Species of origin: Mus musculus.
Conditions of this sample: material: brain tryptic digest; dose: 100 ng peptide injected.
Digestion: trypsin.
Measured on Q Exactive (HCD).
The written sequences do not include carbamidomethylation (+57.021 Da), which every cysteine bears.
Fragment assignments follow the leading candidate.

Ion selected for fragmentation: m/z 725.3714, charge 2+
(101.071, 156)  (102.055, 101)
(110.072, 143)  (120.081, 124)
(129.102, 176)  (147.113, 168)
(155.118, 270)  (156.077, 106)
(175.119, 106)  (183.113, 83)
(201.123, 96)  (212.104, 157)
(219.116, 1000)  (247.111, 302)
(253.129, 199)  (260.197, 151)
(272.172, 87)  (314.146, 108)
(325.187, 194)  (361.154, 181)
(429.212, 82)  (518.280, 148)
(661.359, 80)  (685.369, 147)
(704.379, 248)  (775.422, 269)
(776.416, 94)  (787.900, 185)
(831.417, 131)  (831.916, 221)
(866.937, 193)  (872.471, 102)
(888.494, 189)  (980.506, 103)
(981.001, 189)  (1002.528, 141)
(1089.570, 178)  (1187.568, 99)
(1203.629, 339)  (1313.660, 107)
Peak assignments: y1 +K 147.113, y2 +L 260.197, y4 +EE 518.280, y6 +SV 704.379, y7 +A 775.422, y8 +L 888.494, y9 +N 1002.528, y10 +S 1089.570, y11 +N 1203.629, b2 +M(ox)V 247.111, b3 +N 361.154, y1-H2O 129.102, b2-CH4SO 183.113, a2 219.116, internal-NSNL 429.212, Imm-E 102.055
Candidate: M(ox)VNSNLASVEELK, near certain, 99%
Formula: C60H104N16O23S
Calculated mass: 1448.7181 Da
Precursor error: +7.0 ppm
Protein match: Pyruvate dehydrogenase E1 component subunit alpha, somatic form, mitochondrial (Pdha1, P35486)
Location: 324-336
Species: Mus musculus
Measured neutral mass: 1448.728 Da
Order not shown by the fragments: M1-V2, S8-V9